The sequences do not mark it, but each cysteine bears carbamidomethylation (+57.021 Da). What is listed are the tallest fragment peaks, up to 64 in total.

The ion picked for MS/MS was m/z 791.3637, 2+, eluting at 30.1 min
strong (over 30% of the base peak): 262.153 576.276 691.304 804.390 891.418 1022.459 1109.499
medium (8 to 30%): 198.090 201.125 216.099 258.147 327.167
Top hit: SGLSQSMSIDAQDSR
Assignment confidence: 0.99
PTMs: none | Molecular formula: C61H104N20O27S | Share of listed intensity explained: 100% | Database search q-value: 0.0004 | Source protein: Cordon-bleu protein-like 1 (Cobll1, Q3UMF0) | Species: Mus musculus | Measured neutral mass: 1580.713 Da | Stretches of unproven order: S1-L3, S4-Q5, A11-D13, S14-R15
Matched peaks: {"y2": 262.153, "y5": 576.276, "y7": 804.390, "y9": 1022.459, "y10": 1109.499, "b3": 258.147, "b7": 691.304, "b9": 891.418, "b4-H2O": 327.167, "int(SQ-H2O)": 198.090, "int(LS)": 201.125, "int(SQ)": 216.099}

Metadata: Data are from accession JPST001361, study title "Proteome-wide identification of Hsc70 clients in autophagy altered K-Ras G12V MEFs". Organism: Mus musculus. Sample conditions: strain: mouse embryonic fibroblasts, K-Ras G12V; material: cells; extract: Hsc70 co-immunoprecipitation. Proteins were proteolysed with trypsin. For these measurements the instrument was Q Exactive.